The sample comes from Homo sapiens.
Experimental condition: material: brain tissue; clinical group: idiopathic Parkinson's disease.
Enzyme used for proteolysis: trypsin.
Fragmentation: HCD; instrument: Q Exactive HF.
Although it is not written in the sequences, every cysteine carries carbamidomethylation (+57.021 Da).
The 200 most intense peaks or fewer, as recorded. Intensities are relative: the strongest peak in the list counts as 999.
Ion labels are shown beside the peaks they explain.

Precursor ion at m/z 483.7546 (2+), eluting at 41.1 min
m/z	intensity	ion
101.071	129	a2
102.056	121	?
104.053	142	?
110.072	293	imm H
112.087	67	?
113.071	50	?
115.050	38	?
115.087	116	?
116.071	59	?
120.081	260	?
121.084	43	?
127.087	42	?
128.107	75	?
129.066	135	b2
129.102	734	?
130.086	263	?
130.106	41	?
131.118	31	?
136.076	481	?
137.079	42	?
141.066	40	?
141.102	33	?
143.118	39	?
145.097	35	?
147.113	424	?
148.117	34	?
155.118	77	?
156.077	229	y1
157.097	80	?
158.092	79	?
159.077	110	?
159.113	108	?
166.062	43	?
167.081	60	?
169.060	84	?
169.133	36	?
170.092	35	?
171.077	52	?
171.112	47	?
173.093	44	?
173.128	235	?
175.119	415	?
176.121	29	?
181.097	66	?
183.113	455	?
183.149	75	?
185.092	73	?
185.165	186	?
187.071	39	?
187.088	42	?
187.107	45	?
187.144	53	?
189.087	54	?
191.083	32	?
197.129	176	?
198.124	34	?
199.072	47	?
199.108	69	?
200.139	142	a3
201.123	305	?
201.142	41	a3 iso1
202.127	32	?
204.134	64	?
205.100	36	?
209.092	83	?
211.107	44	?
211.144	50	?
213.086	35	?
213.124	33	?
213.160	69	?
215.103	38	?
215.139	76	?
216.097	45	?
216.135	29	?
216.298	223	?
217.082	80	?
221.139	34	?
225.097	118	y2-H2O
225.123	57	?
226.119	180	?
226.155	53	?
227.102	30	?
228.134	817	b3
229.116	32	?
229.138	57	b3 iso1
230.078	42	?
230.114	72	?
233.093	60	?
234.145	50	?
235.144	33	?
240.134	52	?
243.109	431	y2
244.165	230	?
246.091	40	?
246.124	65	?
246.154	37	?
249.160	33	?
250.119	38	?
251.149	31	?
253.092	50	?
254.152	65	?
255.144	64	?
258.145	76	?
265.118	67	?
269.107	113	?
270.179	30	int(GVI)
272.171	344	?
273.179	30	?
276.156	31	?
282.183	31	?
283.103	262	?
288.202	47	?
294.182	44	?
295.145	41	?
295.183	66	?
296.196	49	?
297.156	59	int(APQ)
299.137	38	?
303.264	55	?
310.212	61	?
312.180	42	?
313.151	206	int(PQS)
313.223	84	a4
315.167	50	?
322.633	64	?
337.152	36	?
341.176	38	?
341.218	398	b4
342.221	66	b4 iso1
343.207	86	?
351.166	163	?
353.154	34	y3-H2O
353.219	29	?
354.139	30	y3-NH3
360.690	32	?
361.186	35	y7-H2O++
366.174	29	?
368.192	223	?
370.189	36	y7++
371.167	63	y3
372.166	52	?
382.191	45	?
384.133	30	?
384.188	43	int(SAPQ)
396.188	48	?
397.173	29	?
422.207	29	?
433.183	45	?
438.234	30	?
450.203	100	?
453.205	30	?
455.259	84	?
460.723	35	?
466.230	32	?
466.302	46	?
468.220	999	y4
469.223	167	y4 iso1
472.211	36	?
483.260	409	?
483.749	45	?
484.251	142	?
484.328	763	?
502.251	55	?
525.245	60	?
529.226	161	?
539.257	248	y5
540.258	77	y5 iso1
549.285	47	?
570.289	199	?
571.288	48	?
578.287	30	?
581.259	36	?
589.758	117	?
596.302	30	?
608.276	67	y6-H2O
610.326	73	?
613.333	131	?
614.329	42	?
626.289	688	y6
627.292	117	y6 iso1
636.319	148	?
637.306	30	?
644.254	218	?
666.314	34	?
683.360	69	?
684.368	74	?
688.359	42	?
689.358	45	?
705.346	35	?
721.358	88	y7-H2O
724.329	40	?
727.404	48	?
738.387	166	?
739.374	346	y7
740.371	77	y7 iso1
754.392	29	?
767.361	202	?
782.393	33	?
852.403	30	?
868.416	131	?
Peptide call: AGVISAPQSH
ID confidence: 0.99
Mods: none | Molecular formula: C41H67N13O14 | Mass error: +1.7 ppm | Backbone bonds with an ion: 8 of 9 | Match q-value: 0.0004 | Protein: Synaptojanin-1 (SYNJ1, O43426) | Observed mass: 965.495 Da | Residues the ladder does not order: A1-G2